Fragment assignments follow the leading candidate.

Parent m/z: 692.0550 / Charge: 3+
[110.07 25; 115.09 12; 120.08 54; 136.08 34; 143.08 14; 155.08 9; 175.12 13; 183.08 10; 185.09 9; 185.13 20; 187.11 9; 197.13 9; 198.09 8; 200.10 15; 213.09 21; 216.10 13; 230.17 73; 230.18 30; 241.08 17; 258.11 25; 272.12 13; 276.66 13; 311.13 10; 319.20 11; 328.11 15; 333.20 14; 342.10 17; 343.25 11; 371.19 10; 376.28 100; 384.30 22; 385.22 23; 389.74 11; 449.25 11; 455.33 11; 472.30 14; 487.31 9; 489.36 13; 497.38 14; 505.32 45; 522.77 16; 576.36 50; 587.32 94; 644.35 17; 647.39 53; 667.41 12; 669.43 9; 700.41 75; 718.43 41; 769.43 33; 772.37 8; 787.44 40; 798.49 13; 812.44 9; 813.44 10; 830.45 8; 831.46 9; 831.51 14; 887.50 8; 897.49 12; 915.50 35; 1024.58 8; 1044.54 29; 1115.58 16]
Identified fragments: y1 +K[+229.1629] = 376.28 | y2 +E = 505.32 | y3 +A = 576.36 | y4 +A = 647.39 | y5 +A = 718.43 | y6 +L = 831.51 | b1 +[+229.1629]-I = 343.25 | b2 +E = 472.30 | b3 +D = 587.32 | b4 +L = 700.41 | b5 +S = 787.44 | b6 +Q = 915.50 | b7 +E = 1044.54 | b8 +A = 1115.58 | y2-H2O = 487.31 | b5-H2O = 769.43 | b6-H2O = 897.49 | a6 = 887.50 | AA-CO internal = 115.09 | AA internal = 143.08 | LA internal = 185.13 | SQ-H2O internal = 198.09 | AQ internal = 200.10 | SQ internal = 216.10 | QE internal = 258.11 | AAE internal = 272.12 | intact tag = 230.17
First choice: [+229.1629]-IEDLSQEAQLAAAEK[+229.1629]
How sure: 99%
Modified residues: a TMT 6/10/11-plex tag on the N-terminus and a TMT 6/10/11-plex tag on K15
Molecular formula: C84[13C]8H154N20[15N]2O31
Error: +3.5 ppm
Explained intensity: 61%
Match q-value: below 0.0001
Organism: Homo sapiens
Order not fixed by the main ion series: none

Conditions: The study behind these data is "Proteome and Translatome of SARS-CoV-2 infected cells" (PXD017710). The specimen is from Homo sapiens. Conditions of this sample: run type: fraction series; material: cells; fraction: 3. The peptides come from proteins digested with trypsin. The spectra come from Q Exactive HF, and fragmentation was by HCD.